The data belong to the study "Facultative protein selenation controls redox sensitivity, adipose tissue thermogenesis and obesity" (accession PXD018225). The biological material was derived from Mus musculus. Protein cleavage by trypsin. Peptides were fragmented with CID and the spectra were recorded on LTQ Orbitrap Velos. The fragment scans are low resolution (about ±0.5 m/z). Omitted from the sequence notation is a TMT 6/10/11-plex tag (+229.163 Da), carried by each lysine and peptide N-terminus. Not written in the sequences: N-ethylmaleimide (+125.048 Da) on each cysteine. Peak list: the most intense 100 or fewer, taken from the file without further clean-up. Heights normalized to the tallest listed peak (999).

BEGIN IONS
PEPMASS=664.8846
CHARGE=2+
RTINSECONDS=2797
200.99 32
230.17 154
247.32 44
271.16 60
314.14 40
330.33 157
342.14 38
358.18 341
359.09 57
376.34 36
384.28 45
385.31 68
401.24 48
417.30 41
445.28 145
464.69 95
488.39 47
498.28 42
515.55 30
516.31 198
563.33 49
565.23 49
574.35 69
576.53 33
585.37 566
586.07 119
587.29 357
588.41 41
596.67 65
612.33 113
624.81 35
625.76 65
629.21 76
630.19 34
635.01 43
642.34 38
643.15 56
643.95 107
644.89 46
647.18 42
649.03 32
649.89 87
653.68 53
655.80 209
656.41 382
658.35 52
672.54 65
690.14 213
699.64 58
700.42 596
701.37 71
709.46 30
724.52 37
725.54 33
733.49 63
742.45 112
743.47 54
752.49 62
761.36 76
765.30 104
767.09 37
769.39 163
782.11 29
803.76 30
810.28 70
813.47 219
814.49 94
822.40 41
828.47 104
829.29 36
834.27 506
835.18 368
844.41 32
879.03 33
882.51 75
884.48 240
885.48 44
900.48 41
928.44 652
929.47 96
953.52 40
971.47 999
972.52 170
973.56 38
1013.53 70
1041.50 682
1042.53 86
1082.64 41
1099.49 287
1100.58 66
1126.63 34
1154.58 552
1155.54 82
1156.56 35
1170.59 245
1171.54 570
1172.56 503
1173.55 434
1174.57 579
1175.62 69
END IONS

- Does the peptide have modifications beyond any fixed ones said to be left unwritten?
  Negative.

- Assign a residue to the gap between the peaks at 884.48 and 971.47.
  The interval measures 86.99 and matches serine (S), residue mass 87.03.

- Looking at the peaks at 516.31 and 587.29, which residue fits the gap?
  A gap of 70.98 fits alanine (A), residue mass 71.04.

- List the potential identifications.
  QSAALCLLR
Confidence in the match: 0.99

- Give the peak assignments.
  271.16: y2-NH3
330.33: a1
358.18: b1
359.09: b1 isotope
384.28: y3-NH3
401.24: y3
417.30: a2
445.28: b2
498.28: b3-H2O
516.31: b3
587.29: b4
588.41: b4 isotope
612.33: y4-NH3
629.21: y4
630.19: y4 isotope
655.80: precursor-H2O++
700.42: b5
701.37: b5 isotope
742.45: y5
743.47: y5 isotope
813.47: y6
814.49: y6 isotope
884.48: y7
885.48: y7 isotope
900.48: a6
928.44: b6
929.47: b6 isotope
953.52: y8-H2O
971.47: y8
972.52: y8 isotope
1013.53: a7
1041.50: b7
1042.53: b7 isotope
1126.63: a8
1154.58: b8
1155.54: b8 isotope

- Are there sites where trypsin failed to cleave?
  Zero missed sites.

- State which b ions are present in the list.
  b1, b2, b3, b4, b5, b6, b7 and b8.

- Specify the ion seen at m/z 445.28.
  The peak at m/z 445.28 is b2: the first 2 residues (QS), charge 1+.